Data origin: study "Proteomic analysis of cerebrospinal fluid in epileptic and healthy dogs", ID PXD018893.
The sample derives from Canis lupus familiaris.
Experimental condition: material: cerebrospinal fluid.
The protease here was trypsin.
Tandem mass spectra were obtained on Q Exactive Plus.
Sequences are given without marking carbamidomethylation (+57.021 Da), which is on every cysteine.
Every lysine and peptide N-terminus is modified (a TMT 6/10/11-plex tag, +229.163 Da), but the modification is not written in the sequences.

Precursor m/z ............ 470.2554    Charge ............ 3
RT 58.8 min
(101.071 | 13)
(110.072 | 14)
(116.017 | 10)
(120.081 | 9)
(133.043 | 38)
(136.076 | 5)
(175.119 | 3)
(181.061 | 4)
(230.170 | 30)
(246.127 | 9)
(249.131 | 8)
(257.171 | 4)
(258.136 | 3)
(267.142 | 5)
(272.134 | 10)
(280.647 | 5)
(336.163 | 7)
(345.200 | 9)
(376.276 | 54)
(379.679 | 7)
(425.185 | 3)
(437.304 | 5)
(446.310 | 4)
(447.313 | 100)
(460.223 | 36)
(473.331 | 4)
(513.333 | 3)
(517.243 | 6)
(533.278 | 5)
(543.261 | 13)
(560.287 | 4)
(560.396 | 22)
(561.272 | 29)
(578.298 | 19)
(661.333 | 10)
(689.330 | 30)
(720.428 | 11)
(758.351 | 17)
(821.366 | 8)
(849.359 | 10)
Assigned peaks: y2 (447.31), y1 (376.28), imm C(cam) (133.04), b2 (460.22), b4 (689.33), whole tag (230.17), b3 (561.27), y3 (560.40), b3-H2O (543.26), imm Q (101.07), y4 (720.43), a4 (661.33), b5 (849.36), b1 (345.20), a5 (821.37), a3 (533.28)
Rank 1: DDTQCLAK - near certain
Chemical formula: C53[13C]8H103N13[15N]2O20S | Calculated monoisotopic mass: 1407.7434 Da | Cleavages seen: 7 of 7 | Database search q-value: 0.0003 | Observed mass: 1407.744 Da | Order taken from the database: none